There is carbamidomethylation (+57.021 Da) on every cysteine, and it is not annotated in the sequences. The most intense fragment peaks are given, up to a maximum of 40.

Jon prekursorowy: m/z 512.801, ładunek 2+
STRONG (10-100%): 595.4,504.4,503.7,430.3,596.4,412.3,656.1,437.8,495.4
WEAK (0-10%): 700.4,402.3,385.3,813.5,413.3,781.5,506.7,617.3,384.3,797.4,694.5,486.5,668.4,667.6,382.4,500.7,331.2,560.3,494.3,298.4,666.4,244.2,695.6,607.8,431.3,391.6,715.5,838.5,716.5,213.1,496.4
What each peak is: y3 at 385.3; y5 at 595.4; y6 at 694.5; y7 at 781.5; y8 at 838.5; b2 at 244.2; b3 at 331.2; b4 at 430.3; b4-H2O at 412.3; a4 at 402.3; parent-H2O^2 at 503.7; b4-H2O iso1 at 413.3; b4 iso1 at 431.3; y5 iso1 at 596.4
Call: WGSVPLPIR
Confidence in the match: 99%
Next best: none in contention
Formula: C49H77N13O11
Matched intensity: 54%
Backbone bonds with an ion: 5 of 8
Species: Magallana gigas
Measured neutral mass: 1023.587 Da
Order not shown by the fragments: P5-L6, P7-R9

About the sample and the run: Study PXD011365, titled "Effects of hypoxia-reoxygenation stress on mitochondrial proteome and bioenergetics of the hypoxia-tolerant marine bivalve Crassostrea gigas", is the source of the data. The sample originates from Magallana gigas. The proteins had been digested by trypsin. Ions fragmented via CID. Fragment m/z values are accurate only to about 0.5.